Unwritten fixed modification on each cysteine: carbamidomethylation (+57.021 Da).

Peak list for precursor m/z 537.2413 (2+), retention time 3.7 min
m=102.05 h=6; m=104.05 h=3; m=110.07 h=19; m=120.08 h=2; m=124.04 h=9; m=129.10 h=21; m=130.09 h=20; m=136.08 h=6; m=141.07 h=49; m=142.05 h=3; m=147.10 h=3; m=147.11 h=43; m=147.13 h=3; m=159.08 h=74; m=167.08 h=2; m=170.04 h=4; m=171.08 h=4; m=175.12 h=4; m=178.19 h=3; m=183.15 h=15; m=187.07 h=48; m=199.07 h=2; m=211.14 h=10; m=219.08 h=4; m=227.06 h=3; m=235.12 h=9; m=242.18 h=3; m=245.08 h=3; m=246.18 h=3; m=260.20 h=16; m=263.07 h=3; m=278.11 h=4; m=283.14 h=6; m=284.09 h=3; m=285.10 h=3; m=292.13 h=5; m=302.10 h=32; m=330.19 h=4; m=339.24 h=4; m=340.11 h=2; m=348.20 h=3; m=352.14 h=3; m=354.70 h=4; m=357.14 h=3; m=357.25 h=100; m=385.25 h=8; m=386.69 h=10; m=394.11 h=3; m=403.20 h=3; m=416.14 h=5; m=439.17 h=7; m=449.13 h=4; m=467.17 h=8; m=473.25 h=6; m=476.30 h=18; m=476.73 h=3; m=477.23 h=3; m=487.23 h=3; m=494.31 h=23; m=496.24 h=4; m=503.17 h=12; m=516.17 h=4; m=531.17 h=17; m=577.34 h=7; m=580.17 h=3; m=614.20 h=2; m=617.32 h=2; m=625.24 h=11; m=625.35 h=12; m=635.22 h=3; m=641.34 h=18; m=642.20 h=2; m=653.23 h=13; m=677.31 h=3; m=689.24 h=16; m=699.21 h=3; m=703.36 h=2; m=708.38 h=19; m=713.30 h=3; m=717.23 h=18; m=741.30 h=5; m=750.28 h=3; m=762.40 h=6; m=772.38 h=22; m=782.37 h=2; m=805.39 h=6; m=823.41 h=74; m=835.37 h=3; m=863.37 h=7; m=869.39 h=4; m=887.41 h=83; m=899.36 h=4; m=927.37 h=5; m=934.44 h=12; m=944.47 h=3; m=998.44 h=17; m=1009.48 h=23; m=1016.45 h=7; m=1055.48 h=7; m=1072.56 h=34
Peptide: GEDM[+15.9949]MHPLK
Probability correct: 75%
Next best: GEDMM[+15.9949]HPLK (prob. 20%)
The peaks do not settle the modification site.
Measured neutral mass: 1072.468 Da
Peak annotations (top candidate): [(102.05, "imm E"), (104.05, "imm M"), (110.07, "imm H"), (129.10, "y1-18"), (130.09, "y1-17"), (147.11, "y1"), (159.08, "a2"), (183.15, "internal PL-28"), (187.07, "b2"), (211.14, "internal PL"), (227.06, "internal ED-18"), (235.12, "internal HP"), (242.18, "y2-18"), (245.08, "internal ED"), (260.20, "y2"), (263.07, "internal DM[+15.9949]"), (284.09, "b3-18"), (302.10, "b3"), (339.24, "y3-18"), (348.20, "internal HPL"), (354.70, "y6-64^2"), (357.25, "y3"), (386.69, "y6^2"), (394.11, "internal DM[+15.9949]M"), (416.14, "internal M[+15.9949]MH"), (449.13, "b4"), (476.30, "y4-18"), (494.31, "y4"), (516.17, "b5-64"), (531.17, "internal DM[+15.9949]MH"), (580.17, "b5"), (625.35, "y5"), (653.23, "b6-64"), (689.24, "a6"), (708.38, "y6-64"), (717.23, "b6"), (750.28, "b7-64"), (772.38, "y6"), (823.41, "y7-64"), (863.37, "b8-64"), (887.41, "y7"), (927.37, "b8"), (998.44, "y8-18"), (1016.45, "y8")]

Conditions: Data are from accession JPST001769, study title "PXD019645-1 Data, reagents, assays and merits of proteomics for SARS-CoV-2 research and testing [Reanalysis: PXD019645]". Proteins were proteolysed with trypsin. Run on Orbitrap Fusion Lumos.